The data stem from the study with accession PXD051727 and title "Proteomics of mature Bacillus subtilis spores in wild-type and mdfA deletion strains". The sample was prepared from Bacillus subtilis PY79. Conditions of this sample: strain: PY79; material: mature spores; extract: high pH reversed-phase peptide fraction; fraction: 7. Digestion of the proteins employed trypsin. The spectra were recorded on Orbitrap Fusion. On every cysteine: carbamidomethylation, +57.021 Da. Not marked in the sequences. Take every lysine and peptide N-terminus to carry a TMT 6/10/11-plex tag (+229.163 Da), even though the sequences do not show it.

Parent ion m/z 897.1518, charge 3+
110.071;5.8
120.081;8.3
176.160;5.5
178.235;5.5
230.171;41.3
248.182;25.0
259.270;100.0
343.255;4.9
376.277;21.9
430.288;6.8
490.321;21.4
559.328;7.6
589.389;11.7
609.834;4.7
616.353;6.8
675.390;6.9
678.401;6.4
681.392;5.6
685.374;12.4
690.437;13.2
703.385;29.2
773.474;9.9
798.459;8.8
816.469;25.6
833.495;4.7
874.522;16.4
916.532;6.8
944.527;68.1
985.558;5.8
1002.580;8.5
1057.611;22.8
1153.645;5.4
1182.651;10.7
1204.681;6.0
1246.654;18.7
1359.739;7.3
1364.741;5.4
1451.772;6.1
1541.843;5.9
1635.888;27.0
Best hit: KM[Oxidation]M[Oxidation]DANEIISFIQNSTK
Match probability: 55%
Other contenders: other, 45%
Observed mass: 2688.434 Da
Peak labels: 120.081 [Imm-F], 230.171 [whole tag], 376.277 [y1], 678.401 [y4], 681.392 [y10-18^2], 1153.645 [y8], 1246.654 [b7-64], 1359.739 [b8-64]
Probably co-isolated: TVEGSLQIFTGM[Oxidation]IQTM[Oxidation]TVNK (3+, m/z 896.82): 430.288 [b2], 490.321 [y2], 559.328 [b3], 589.389 [y3], 616.353 [b4], 690.437 [y4], 703.385 [b5], 816.469 [b6], 944.527 [b7], 1057.611 [b8], 1204.681 [b9]